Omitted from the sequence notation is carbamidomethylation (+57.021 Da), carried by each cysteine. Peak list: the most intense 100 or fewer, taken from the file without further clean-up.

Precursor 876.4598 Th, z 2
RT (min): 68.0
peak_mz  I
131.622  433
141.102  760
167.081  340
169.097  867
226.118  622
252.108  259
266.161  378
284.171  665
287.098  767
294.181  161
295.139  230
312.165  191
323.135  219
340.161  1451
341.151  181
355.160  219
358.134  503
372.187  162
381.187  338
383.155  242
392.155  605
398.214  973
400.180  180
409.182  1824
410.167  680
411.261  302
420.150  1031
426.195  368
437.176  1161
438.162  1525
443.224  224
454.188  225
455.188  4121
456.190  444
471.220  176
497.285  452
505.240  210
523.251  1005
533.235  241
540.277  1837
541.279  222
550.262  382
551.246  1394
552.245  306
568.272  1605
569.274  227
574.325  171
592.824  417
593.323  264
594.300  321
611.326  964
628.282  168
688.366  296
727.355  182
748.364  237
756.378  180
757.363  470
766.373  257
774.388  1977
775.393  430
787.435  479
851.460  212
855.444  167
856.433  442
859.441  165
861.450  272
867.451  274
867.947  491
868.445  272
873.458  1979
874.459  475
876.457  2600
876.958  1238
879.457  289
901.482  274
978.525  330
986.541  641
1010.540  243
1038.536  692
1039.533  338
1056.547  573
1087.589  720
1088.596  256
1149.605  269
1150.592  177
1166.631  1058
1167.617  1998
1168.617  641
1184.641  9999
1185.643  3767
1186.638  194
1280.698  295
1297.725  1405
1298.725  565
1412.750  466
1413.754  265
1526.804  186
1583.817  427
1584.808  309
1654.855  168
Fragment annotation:
1184.641  y10
455.188  b5
1185.643  y10 M+1
876.457  precursor^2+
1167.617  y10-17
873.458  y7
774.388  y6
540.277  a6
568.272  b6
438.162  b5-17
340.161  b4
1297.725  y11
551.246  b6-17
876.958  precursor^2+ M+1
437.176  b5-18
1166.631  y10-18
398.214  y3
611.326  y5
169.097  b2
287.098  int GND
141.102  a2
1087.589  y9
284.171  y2
986.541  y8
1168.617  y10-17 M+1
226.118  b3
1298.725  y11 M+1
358.134  int AGND
867.947  precursor-17^2+
874.459  y7 M+1
757.363  y6-17
1412.750  y12
497.285  y4
456.190  b5 M+1
856.433  y7-17
775.393  y6 M+1
1583.817  y14
592.824  y10^2+
550.262  b6-18
266.161  y2-18
381.187  y3-17
978.525  b10
594.300  y5-17
1584.808  y14 M+1
552.245  b6-17 M+1
411.261  int PTIV
688.366  int PTIVYN
1280.698  y11-17
879.457  b9
867.451  precursor-18^2+
861.450  b9-18
868.445  precursor-17^2+ M+1
1413.754  y12 M+1
593.323  y10^2+ M+1
252.108  int NH
766.373  b8
1088.596  y9 M+1
748.364  b8-18
569.274  b6 M+1
541.279  a6 M+1
323.135  b4-17
851.460  a9
1186.638  y10 M+2
312.165  a4
1526.804  y13
400.180  int GNDL
574.325  int PTIVY
1654.855  y15
Top hit: PAGNDLPTIVYNVNHK, 99%
Mods: none
Matched intensity: 83%
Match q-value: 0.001
From protein: Glyceraldehyde-3-phosphate dehydrogenase (gap, D8DZJ1)
Termini: one end was not made by the enzyme

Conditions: The sample was sourced from Segatella baroniae B14. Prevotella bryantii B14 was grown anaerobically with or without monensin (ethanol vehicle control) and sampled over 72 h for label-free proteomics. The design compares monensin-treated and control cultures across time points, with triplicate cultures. The sample: strain: B14; material: cells; medium: M2-B. Cleavage enzyme: trypsin. Fragmentation: HCD; instrument: Q Exactive HF.